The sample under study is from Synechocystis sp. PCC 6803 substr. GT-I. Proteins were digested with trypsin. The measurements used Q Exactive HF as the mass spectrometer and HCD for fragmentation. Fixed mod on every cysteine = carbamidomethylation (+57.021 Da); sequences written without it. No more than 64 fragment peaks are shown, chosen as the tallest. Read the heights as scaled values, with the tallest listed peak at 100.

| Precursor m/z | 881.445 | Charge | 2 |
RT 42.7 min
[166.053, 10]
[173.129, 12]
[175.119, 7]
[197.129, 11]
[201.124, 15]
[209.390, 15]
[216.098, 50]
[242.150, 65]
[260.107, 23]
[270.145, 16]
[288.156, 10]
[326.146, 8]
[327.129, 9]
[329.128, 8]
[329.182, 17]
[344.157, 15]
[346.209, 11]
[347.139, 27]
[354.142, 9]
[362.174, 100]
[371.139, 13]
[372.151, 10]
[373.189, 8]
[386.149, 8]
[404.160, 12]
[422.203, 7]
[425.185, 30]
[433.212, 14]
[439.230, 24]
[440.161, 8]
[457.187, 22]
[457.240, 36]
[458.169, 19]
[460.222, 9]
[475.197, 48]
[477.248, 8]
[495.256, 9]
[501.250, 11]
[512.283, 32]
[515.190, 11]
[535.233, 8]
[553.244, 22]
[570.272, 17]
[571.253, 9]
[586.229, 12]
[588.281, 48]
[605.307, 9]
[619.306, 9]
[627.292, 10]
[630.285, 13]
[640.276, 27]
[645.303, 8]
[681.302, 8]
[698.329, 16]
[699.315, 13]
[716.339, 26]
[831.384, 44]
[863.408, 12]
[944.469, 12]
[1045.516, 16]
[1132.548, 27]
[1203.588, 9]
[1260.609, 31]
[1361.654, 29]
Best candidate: SISITGASTLPDTEVDR
Match confidence: 0.99
Modified residues: none | Calculated mass: 1760.8792 Da | Source protein: Chaperone protein DnaK2 (dnaK2, P22358) | Taxon: Synechocystis sp. | Neutral mass: 1760.875 Da | Peptide ends: one end was not made by the enzyme
Labelled peaks: 831.38 y7, 1260.61 y12, 1361.65 y13, 1132.55 y10, 270.15 b3-H2O, 1045.52 y9, 201.12 b2, 944.47 y8, 173.13 a2, 288.16 b3, 619.31 y5, 1203.59 y11, 175.12 y1